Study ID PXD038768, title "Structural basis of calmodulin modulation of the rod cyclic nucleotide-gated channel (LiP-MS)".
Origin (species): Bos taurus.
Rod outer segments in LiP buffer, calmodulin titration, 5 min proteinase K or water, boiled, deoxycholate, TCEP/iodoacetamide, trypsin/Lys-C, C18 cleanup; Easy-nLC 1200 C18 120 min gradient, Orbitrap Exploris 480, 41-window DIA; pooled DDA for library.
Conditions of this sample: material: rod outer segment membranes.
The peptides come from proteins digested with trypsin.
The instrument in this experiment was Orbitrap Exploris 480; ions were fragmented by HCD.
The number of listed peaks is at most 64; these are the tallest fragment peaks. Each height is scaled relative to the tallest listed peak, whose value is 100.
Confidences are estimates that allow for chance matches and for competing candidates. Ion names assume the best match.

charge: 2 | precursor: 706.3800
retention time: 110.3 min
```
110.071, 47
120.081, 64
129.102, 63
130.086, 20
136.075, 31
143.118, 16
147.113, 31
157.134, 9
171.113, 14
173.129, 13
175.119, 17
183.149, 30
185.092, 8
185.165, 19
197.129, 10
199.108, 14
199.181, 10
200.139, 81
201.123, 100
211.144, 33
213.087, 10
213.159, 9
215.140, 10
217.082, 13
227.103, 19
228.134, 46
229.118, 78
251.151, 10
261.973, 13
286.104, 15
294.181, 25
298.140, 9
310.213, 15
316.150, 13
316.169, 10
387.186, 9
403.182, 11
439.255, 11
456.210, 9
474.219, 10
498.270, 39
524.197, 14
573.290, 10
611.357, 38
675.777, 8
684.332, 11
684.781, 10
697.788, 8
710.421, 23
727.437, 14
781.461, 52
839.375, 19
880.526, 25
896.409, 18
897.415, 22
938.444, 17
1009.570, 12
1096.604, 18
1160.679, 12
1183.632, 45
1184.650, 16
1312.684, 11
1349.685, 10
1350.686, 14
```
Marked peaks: imm(F) (120.08), y1-H2O (129.10), y1-NH3 (130.09), int VA-CO (143.12), y1 (147.11), int VA (171.11), int VI-CO (185.17), a2 (201.12), int VI (213.16), int ES (217.08), b2 (229.12), y2 (294.18), b3-H2O (298.14), b3 (316.15), int SEVA (387.19), b4 (403.18), y4 (498.27), y5 (611.36), y6 (710.42), y7 (781.46), y8 (880.53), y9 (1009.57), y10 (1096.60), y11 (1183.63), y12 (1312.68)
What it could be: {"VESSEVAVIGFFK": "high"}
Theoretical neutral mass: 1410.7395 Da | Matched intensity: 53% | Bond coverage: 11 of 12 | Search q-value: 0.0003 | Specificity: one end was not made by the enzyme | Residues the ladder does not order: G10-F11